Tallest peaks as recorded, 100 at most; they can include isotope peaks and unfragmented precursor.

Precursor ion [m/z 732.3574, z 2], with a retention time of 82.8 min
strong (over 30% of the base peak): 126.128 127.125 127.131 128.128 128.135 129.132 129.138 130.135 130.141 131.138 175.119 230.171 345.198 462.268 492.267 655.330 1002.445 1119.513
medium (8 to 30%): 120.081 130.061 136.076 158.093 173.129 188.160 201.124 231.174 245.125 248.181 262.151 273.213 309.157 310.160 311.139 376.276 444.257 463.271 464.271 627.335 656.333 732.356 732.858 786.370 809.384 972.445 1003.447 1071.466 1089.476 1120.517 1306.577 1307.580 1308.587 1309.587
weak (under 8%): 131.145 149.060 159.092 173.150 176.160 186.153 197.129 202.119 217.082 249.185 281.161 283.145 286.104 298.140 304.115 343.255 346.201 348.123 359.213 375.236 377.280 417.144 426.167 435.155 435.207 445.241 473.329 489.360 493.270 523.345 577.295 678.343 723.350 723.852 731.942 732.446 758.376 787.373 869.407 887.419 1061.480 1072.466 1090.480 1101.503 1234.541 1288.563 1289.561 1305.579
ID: [+229.1629]-DFYMTDSISR, 0.99
PTMs: a TMT 6/10/11-plex tag on the N-terminus
Chemical formula: C61[13C]4H99N14[15N]O21S
Calculated mass: 1462.6965 Da
Precursor mass error: +2.5 ppm
Share of listed intensity explained: 85%
Backbone bonds with an ion: 9 of 9
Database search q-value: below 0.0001
Source protein: NADH-ubiquinone oxidoreductase 75 kDa subunit, mitochondrial (Ndufs1, Q91VD9)
Location: 693-702
Neutral mass: 1462.700 Da
Stretches of unproven order: none
Fragment assignments:
120.081 imm. F
126.128 tag reporter
127.125 tag reporter
127.131 tag reporter
128.128 tag reporter
128.135 tag reporter
129.132 tag reporter
129.138 tag reporter
130.135 tag reporter
130.141 tag reporter
131.138 tag reporter
131.145 tag reporter
136.076 imm. Y
158.093 y1-NH3
173.129 int SI-CO
175.119 y1
201.124 int SI
217.082 int TD
230.171 whole tag
231.174 whole tag isotope
245.125 y2-NH3
262.151 y2
283.145 int FY-CO
286.104 int TDS-H2O
304.115 int TDS
311.139 int FY
345.198 b1
346.201 b1 isotope
348.123 int MTD
375.236 y3
435.155 int MTDS
444.257 y4-H2O
445.241 y4-NH3
462.268 y4
463.271 y4 isotope
464.271 a2
492.267 b2
493.270 b2 isotope
577.295 y5
627.335 a3
655.330 b3
656.333 b3 isotope
678.343 y6
723.350 p-H2O++
723.852 p-H2O++ isotope
732.356 p++
732.858 p++ isotope
758.376 a4
786.370 b4
787.373 b4 isotope
809.384 y7
869.407 b5-H2O
887.419 b5
972.445 y8
1002.445 b6
1003.447 b6 isotope
1061.480 a7
1071.466 b7-H2O
1072.466 b7-H2O isotope
1089.476 b7
1090.480 b7 isotope
1101.503 y9-H2O
1119.513 y9
1120.517 y9 isotope

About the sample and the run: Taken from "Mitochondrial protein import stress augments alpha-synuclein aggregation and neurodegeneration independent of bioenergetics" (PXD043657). Source species: Mus musculus. The sample: material: spinal cord, Triton X-100 insoluble fraction; extract: 0.5% Triton X-100 insoluble fraction. The protein sample was treated with trypsin for digestion. Instrument | Orbitrap Fusion Lumos.